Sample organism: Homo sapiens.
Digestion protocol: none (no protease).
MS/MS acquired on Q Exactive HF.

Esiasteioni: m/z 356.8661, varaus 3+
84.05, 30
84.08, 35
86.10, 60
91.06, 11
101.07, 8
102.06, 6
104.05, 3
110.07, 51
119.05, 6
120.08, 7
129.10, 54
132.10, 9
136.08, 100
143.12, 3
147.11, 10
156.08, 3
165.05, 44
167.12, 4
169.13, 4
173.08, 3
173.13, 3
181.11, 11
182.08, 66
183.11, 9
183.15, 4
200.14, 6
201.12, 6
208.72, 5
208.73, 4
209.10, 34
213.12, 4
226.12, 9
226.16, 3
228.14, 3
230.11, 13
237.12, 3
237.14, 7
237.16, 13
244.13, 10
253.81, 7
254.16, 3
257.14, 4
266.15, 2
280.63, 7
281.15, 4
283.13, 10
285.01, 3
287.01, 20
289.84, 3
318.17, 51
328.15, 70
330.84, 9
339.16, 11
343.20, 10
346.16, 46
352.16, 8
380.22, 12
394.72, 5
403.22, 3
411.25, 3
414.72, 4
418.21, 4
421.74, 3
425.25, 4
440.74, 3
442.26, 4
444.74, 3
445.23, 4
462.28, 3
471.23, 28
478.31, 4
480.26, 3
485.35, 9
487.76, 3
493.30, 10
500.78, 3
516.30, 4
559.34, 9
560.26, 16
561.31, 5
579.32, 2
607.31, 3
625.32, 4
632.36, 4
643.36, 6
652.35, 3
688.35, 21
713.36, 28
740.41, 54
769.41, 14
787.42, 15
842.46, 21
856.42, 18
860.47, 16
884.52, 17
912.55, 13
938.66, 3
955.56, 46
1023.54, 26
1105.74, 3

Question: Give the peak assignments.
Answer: [(84.05, "immonium Q-17"), (84.08, "immonium K-17"), (101.07, "immonium Q"), (110.07, "immonium H"), (136.08, "immonium Y"), (182.08, "y1"), (230.11, "b2"), (281.15, "y2"), (418.21, "y3"), (462.28, "PKHV internal"), (559.34, "PPKHV internal"), (643.36, "y5"), (740.41, "y6")]

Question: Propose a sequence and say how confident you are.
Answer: TQVPPKHVY (secure)

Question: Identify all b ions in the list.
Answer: b2.

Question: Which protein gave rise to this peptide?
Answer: BTB/POZ domain-containing protein KCTD17 (KCTD17, Q8N5Z5), residues 129 to 137.

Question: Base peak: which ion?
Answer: m/z 136.08 is due to immonium Y, that is, the immonium ion of tyrosine.

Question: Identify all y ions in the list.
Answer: y1, y2, y3, y5 and y6.